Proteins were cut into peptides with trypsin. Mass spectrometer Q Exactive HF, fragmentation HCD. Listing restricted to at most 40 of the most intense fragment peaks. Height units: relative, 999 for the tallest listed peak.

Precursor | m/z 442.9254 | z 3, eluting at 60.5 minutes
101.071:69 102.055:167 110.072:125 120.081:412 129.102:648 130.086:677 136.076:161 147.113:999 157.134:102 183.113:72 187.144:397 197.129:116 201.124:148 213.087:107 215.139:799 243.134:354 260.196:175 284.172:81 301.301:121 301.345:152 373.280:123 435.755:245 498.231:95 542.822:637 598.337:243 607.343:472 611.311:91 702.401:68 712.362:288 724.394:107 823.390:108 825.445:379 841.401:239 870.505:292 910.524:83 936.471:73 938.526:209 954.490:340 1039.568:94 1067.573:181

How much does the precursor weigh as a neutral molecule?
1325.754 Da, from (m/z − 1.00728) × 3.

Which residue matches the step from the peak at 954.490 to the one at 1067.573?
gap=113.083; residue=leucine or isoleucine (L/I); residue mass=113.084

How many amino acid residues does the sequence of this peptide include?
11 residues.

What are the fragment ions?
| m/z | ion |
|---|---|
| 147.113 | y1 +K |
| 260.196 | y2 +I |
| 373.280 | y3 +L |
| 187.144 | y3^2+ |
| 870.505 | y7 |
| 435.755 | y7^2+ |
| 542.822 | y9^2+ +TL |
| 607.343 | y10^2+ +E |
| 243.134 | b2 +LE |
| 954.490 | b8 |
| 1067.573 | b9 +L |
| 129.102 | y1-H2O |
| 130.086 | y1-NH3 |
| 598.337 | y10-H2O^2+ |
| 936.471 | b8-H2O |
| 215.139 | a2 |
| 498.231 | internal PRED |
| 611.311 | internal PREDL |
| 724.394 | internal PREDLI |
| 102.055 | imm. E |

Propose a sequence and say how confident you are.
- LETLPREDLIK (almost certain)

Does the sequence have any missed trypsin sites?
The missed-cleavage count is 1, with no cut after R6.